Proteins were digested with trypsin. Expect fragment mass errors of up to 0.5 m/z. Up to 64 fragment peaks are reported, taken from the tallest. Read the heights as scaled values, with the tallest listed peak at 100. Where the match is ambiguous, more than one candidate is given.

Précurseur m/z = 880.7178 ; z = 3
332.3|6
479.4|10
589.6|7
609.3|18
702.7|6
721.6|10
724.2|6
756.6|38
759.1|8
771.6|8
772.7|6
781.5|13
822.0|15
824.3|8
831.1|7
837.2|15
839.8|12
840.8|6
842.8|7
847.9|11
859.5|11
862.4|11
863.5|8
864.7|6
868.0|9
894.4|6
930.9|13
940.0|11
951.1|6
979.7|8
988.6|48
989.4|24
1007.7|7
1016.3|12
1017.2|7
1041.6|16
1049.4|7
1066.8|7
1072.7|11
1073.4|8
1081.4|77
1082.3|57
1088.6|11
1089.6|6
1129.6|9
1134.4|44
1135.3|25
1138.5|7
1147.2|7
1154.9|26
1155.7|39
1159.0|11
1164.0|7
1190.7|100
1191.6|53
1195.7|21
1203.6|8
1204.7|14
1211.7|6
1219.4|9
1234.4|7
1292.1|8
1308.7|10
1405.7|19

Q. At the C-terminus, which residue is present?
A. Lysine (K).

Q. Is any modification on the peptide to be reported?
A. Yes, it has oxidation on M2 and oxidation on M20.

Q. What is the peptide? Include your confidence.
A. LM(ox)AFWDDNDISIDGHIGDWM(ox)EK
Confidence in the match: 98%
Other candidates: none close

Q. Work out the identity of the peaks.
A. 1190.7 (y(20)²⁺), 1081.4 (y(18)²⁺), 988.6 (y(17)²⁺), 1154.9 (y(19)²⁺), 609.3 (y(4)), 930.9 (y(16)²⁺ or b(16)²⁺), 781.5 (y(6)), 1016.3 (b(18)²⁺), 1072.7 (y(18)-H2O²⁺), 1088.6 (y(9)), 479.4 (b(4)), 721.6 (y(18)³⁺), 1219.4 (b(10)-H2O), 759.1 (y(13)²⁺), 1203.6 (y(10)), 894.4 (y(7)), 332.3 (b(3)), 724.2 (y(5)), 1089.6 (y(9) M+1)

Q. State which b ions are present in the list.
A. b3, b4 and b18.